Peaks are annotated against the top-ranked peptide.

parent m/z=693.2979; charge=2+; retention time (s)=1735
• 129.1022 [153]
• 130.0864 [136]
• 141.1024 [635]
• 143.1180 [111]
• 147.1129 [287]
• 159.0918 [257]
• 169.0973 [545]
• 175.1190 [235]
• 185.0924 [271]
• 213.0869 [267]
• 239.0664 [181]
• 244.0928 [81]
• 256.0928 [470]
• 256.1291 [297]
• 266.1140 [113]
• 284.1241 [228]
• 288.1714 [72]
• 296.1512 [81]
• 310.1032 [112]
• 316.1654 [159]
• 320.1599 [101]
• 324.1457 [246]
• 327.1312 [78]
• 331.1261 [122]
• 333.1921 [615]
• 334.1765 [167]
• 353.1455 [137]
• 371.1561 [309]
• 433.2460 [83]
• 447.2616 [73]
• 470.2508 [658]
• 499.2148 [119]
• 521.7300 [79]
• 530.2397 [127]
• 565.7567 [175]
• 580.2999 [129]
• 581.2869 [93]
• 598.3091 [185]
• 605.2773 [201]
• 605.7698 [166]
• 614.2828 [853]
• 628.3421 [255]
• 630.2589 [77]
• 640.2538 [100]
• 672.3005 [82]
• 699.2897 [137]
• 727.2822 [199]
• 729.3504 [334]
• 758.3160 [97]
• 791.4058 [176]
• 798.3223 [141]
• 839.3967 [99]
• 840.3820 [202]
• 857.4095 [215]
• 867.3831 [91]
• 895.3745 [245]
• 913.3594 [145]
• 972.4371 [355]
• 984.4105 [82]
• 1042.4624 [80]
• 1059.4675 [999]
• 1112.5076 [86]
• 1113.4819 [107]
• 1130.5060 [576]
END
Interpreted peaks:
147.1129 → y_1
333.1921 → y_2
470.2508 → y_3
598.3091 → y_4
729.3504 → y_5
857.4095 → y_6
972.4371 → y_7
1059.4675 → y_8
530.2397 → y_8²⁺
1130.5060 → y_9
565.7567 → y_9²⁺
614.2828 → y_10²⁺
256.0928 → b_2
327.1312 → b_3
129.1022 → y_1-H2O
130.0864 → y_1-NH3
316.1654 → y_2-NH3
580.2999 → y_4-H2O
581.2869 → y_4-NH3
840.3820 → y_6-NH3
521.7300 → y_8-NH3²⁺
1113.4819 → y_9-NH3
605.2773 → y_10-H2O²⁺
605.7698 → y_10-NH3²⁺
141.1024 → internal-PA-CO
169.0973 → internal-PA
244.0928 → internal-DQ
256.1291 → internal-PAS
296.1512 → internal-HW-CO
324.1457 → internal-HW
331.1261 → internal-SDQ
371.1561 → internal-PASD
499.2148 → internal-PASDQ
630.2589 → internal-PASDQM
159.0918 → imm. W
Peptide candidates:
1. (carb)-DPASDQMQHWK (99%)
Formula: C58H84N18O20S
Calculated mass: 1384.5830 Da
Protein match: Catalase (CAT, P04040)
Protein's organism: Homo sapiens
Precursor neutral mass: 1384.581 Da

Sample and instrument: Species: Homo sapiens. The sample: clinical group: histologically normal; time: adult; material: monocytes; extract: basic reversed-phase peptide fractionation; method: basic reversed-phase fractionation, LTQ Orbitrap Elite; fraction: 26. Digested with trypsin. Fragmentation technique: HCD.